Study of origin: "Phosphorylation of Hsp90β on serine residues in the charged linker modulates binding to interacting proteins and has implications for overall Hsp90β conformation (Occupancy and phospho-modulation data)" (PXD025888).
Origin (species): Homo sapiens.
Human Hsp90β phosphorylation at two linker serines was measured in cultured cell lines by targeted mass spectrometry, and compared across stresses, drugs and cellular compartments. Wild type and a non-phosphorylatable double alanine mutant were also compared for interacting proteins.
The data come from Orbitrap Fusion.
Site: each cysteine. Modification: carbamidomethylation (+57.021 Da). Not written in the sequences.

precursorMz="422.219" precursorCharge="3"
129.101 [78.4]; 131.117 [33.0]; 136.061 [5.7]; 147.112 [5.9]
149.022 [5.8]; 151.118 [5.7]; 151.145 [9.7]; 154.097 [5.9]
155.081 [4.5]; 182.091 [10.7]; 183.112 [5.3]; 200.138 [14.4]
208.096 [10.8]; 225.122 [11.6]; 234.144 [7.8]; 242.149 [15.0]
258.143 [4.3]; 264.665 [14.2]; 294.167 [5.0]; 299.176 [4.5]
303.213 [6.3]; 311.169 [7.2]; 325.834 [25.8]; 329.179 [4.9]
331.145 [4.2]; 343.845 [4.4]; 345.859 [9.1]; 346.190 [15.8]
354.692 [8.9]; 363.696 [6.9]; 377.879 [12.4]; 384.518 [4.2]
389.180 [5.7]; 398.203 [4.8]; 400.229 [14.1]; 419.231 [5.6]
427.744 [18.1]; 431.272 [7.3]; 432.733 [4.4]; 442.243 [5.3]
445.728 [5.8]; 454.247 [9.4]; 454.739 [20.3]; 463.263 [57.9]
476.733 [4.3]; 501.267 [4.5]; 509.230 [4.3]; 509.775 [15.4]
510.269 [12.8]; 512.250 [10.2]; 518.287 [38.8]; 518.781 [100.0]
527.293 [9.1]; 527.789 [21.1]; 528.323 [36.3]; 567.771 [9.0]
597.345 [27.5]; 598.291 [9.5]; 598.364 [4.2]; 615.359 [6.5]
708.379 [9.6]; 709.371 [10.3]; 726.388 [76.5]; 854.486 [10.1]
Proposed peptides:
* LQAKES(ph)PQRK (prob. 99%)
Mods: phosphorylation on S6; Formula: C50H90N17O19P; Monoisotopic mass: 1263.6337 Da; Share of listed intensity explained: 45%; Bond coverage: 7 of 9; Organism: Homo sapiens
Ion assignments: y1+ +K = 147.112; y2+ +R = 303.213; y3+ +Q = 431.272; y4+ +P = 528.323; y4++ = 264.665; y7++ +KES(ph) = 476.733; y8++ +A = 512.250; y9+++ +Q = 384.518; b2+ +LQ = 242.149; y1-H2O+ = 129.101; y5-H3PO4+ = 597.345; y5-H3PO4++ = 299.176; y6-H3PO4+ = 726.388; y6-H3PO4++ = 363.696; y7-H3PO4+ = 854.486; y7-H3PO4++ = 427.744; y8-H3PO4++ = 463.263; y9-H3PO4++ = 527.293; y9-NH3++ = 567.771; b2-NH3+ = 225.122; b8-H3PO4++ = 432.733; internal-AKE-H2O = 311.169; internal-AKE = 329.179